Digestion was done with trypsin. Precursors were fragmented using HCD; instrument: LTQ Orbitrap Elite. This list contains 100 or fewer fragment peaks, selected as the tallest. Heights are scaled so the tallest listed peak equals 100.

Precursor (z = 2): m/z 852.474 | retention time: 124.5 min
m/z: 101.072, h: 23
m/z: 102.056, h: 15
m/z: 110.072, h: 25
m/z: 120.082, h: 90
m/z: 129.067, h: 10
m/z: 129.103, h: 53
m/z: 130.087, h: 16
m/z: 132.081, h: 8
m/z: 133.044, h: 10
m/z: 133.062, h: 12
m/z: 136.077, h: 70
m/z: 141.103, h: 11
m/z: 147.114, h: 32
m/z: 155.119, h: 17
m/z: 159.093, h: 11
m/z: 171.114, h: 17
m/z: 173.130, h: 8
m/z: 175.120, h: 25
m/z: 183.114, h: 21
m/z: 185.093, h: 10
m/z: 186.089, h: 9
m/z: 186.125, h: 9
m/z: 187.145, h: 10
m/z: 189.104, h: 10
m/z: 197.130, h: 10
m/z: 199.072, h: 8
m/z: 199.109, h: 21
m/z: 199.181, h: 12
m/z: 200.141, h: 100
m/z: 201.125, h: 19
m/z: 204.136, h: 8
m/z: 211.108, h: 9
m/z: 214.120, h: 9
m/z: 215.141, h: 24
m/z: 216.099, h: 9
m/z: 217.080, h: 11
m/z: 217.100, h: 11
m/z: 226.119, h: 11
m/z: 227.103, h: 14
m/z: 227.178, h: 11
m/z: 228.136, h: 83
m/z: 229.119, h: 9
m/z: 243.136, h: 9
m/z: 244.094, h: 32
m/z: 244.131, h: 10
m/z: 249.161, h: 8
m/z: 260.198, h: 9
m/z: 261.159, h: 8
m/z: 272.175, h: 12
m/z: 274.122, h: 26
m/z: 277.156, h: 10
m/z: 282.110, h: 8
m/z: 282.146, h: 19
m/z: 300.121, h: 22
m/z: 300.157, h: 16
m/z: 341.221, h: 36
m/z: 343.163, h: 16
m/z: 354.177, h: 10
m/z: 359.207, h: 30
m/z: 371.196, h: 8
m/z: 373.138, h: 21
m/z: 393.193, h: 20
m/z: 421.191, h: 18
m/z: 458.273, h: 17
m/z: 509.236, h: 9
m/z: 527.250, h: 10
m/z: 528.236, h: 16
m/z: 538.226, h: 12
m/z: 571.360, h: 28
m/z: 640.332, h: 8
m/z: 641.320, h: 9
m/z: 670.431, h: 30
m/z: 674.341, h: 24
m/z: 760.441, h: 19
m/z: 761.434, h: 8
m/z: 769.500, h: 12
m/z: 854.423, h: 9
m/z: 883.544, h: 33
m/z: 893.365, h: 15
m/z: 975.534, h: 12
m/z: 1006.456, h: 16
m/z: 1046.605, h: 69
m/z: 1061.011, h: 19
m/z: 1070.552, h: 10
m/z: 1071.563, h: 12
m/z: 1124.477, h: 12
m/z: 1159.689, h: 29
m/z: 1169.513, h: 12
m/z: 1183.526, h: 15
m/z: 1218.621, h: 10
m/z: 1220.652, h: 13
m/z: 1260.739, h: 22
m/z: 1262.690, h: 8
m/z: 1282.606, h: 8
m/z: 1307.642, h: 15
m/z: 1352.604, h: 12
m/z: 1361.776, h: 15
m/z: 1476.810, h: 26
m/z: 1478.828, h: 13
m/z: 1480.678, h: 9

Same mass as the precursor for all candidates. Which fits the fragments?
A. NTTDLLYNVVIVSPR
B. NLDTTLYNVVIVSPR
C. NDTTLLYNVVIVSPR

The answer is B. b and y ion matches: 11 for A, 15 for B and 10 for C.

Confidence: 0.99
Assigned peaks: 136.077 Imm-Y, 175.120 y1, 200.141 a2, 211.108 b2-NH3, 228.136 b2, 272.175 y2, 343.163 b3, 359.207 y3, 458.273 y4, 527.250 b5-H2O, 528.236 b5-NH3, 571.360 y5, 640.332 b6-H2O, 641.320 b6-NH3, 670.431 y6, 769.500 y7, 883.544 y8, 1046.605 y9, 1159.689 y10, 1260.739 y11, 1361.776 y12, 1476.810 y13